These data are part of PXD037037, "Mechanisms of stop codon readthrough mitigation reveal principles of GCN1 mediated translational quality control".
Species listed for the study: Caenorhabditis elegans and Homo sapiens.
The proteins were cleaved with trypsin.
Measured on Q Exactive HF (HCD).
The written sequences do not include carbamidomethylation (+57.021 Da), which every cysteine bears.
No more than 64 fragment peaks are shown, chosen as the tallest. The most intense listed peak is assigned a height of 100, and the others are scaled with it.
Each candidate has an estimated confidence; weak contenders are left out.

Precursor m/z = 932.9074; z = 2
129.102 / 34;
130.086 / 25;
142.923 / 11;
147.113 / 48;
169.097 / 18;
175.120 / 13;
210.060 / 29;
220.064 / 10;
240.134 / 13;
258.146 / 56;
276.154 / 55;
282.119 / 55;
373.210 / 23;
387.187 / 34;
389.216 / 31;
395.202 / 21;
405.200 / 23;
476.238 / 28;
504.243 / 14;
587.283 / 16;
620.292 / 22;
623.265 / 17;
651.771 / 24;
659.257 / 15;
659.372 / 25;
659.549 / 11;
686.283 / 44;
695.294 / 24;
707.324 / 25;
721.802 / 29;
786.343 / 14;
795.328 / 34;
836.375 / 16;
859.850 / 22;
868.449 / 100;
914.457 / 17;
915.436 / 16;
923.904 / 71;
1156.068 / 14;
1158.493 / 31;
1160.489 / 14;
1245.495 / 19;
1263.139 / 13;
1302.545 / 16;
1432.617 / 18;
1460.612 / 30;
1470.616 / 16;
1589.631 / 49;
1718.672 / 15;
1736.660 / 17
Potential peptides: unknown